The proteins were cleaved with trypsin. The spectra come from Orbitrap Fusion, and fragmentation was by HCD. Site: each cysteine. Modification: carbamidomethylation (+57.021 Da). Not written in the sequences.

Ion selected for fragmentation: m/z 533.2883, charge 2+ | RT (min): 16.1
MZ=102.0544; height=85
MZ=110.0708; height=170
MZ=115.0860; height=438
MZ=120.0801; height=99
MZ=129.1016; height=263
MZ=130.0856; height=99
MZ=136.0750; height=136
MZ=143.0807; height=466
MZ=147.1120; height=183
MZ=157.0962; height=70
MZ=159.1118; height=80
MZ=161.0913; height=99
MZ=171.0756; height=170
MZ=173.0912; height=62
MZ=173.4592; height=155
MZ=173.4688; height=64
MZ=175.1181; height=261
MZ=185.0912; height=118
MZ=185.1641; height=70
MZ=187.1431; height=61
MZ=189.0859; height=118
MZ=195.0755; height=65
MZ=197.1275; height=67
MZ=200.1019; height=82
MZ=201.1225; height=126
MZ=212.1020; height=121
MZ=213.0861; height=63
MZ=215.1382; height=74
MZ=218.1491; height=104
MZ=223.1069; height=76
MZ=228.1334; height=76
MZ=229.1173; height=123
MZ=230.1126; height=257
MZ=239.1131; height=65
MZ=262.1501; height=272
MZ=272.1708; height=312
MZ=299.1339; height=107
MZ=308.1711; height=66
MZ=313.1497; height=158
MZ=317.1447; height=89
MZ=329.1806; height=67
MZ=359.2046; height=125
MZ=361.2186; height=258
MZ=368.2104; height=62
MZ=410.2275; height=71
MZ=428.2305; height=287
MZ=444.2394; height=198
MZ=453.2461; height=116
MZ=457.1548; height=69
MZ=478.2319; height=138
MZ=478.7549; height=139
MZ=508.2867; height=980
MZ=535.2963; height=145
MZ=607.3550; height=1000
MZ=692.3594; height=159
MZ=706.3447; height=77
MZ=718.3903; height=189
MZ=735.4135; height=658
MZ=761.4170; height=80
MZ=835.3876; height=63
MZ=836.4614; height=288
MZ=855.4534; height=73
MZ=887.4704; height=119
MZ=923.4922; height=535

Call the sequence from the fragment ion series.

The 2+ precursor ion, m/z 533.2883, has neutral mass 1064.562 Da.

y series, read from the C-terminus, beginning at water plus a proton (19.018):
y1 175.1181: +156.1003 = R
y2 262.1501: +87.0320 = S
y3 361.2186: +99.0685 = V
y4 508.2867: +147.0681 = F
y5 607.3550: +99.0683 = V
y6 735.4135: +128.0585 = Q
y7 836.4614: +101.0479 = T
y8 923.4922: +87.0308 = S
MH+ - last y ion: 142.08 = a gap consistent with A + A

Beginning at a proton (1.007), read the b ions from the N-terminus:
b2 143.0807: +142.0734 = a gap consistent with A + A
b3 230.1126: +87.0319 = S

That gives <142.0734>STQVFVSR; these steps do not settle the rest.

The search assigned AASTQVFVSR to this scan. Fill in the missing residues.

AA weighs 142.074, for the gap of 142.0734.
The peptide's calculated mass is 1064.561 Da.

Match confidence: 0.99
Peaks accounted for:
m/z 607.36: y5
m/z 508.29: y4
m/z 735.41: y6
m/z 923.49: y8
m/z 143.08: b2
m/z 115.09: a2
m/z 836.46: y7
m/z 262.15: y2
m/z 175.12: y1
m/z 361.22: y3
m/z 230.11: b3
m/z 718.39: y6-17
m/z 171.08: int. ST-18
m/z 313.15: b4-18
m/z 359.20: y6-18^2
m/z 212.10: b3-18
m/z 189.09: int. ST
m/z 453.25: y8-18^2
m/z 299.13: int. STQ-18
m/z 120.08: immonium F
m/z 161.09: int. ST-28
m/z 317.14: int. STQ
m/z 228.13: int. QV
m/z 329.18: int. TQV
m/z 368.21: y6^2